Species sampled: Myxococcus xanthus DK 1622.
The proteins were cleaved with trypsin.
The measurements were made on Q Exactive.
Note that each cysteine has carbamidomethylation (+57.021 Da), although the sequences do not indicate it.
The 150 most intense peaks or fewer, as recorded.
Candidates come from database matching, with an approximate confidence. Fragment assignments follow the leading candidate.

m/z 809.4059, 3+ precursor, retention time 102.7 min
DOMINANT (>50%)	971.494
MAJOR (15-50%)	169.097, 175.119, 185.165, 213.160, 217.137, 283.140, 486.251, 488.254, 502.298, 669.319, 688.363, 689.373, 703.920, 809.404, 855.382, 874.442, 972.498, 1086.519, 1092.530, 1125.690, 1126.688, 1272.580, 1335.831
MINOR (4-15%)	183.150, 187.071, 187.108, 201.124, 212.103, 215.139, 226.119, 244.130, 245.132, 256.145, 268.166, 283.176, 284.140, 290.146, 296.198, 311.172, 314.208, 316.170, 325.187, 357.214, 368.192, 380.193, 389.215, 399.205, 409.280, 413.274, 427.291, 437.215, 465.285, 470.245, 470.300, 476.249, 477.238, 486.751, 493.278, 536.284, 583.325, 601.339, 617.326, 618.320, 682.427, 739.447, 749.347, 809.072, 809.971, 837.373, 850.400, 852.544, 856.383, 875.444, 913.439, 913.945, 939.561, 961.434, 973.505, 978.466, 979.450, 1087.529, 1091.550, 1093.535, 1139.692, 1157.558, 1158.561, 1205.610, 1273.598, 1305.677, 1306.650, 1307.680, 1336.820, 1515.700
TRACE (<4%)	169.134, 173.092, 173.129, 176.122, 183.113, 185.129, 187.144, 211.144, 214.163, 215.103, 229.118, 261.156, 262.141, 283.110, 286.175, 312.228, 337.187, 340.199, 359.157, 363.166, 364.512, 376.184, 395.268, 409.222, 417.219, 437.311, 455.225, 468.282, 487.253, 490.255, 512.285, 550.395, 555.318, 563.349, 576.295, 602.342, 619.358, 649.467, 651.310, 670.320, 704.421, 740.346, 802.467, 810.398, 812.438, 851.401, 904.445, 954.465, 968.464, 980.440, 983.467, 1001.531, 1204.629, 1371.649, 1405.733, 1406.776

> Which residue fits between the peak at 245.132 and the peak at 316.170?
With a residue mass of 71.037, alanine (A) matches the gap of 71.038.

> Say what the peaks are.
175.119 [y1 +R] | 290.146 [y2 +D] | 389.215 [y3 +V] | 502.298 [y4 +L] | 617.326 [y5 +D] | 688.363 [y6 +A] | 874.442 [y7 +W] | 971.494 [y8 +P] | 486.251 [y8²⁺] | 1086.519 [y9 +D] | 1157.558 [y10 +A] | 1272.580 [y11 +D] | 1371.649 [y12 +V] | 1515.700 [y14 +GS] | 913.439 [y18²⁺] | 1091.550 [y22²⁺] | 245.132 [b2 +ML] | 316.170 [b3 +A] | 417.219 [b4 +T] | 488.254 [b5 +A] | 601.339 [b6 +L] | 812.438 [b9 +PGG] | 954.465 [y8-NH3] | 749.347 [y14-H2O²⁺] | 399.205 [b4-H2O] | 470.245 [b5-H2O] | 583.325 [b6-H2O] | 217.137 [a2] | 809.404 [parent³⁺] | 212.103 [internal PGG] | 226.119 [internal ATA-H2O] | 244.130 [internal ATA] | 268.166 [internal LPG] | 286.175 [internal LAT] | 311.172 [internal PGGV] | 325.187 [internal LPGG] | 357.214 [internal LATA] | 359.157 [internal GSVD] | 368.192 [internal PGGVG] | 455.225 [internal PGGVGS] | 176.122 [y1 13C] | 486.751 [y8²⁺ 13C] | 487.253 [y8²⁺ 13C2] | 602.342 [b6 13C] | 875.444 [y7 13C] | 913.945 [y18²⁺ 13C] | 972.498 [y8 13C] | 973.505 [y8 13C2] | 1087.529 [y9 13C] | 1158.561 [y10 13C]

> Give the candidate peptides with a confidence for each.
1) MLATALPGGVGSVDADPWADLVDR, probability 99%

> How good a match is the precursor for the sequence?
Error in ppm: +0.5 (calculated m/z 809.4055).

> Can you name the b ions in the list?
b2, b3, b4, b5, b6 and b9.

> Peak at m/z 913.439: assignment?
You are looking at y18²⁺ at m/z 913.439, which corresponds to the last 18 residues (PGGVGSVDADPWADLVDR), charge 2+.